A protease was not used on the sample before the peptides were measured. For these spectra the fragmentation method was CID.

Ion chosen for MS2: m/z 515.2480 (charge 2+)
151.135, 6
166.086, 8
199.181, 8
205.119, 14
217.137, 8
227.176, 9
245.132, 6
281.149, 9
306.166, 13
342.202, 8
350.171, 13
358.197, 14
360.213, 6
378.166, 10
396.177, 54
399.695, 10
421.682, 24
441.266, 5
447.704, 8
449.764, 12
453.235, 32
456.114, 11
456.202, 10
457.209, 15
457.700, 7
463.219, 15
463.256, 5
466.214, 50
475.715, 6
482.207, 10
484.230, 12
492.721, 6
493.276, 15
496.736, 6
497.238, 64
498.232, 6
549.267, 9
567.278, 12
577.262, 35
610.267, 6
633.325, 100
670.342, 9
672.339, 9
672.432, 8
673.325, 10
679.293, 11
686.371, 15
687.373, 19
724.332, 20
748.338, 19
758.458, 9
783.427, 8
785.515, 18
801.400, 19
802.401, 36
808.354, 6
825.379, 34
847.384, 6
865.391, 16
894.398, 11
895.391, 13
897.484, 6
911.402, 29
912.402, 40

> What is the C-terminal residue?
The residue is valine (V).

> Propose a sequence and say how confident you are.
YGIENFTSV, probability 99%

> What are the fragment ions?
205.12 → y2
306.17 → y3
453.24 → y4
463.22 → b4
549.27 → y5-18
567.28 → y5
577.26 → b5
679.29 → y6-17
724.33 → b6
808.35 → b7-17
825.38 → b7
894.40 → b8-18
895.39 → b8-17
912.40 → b8

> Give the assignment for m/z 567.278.
At m/z 567.278: y5, corresponding to the last 5 residues (NFTSV), charge 1+.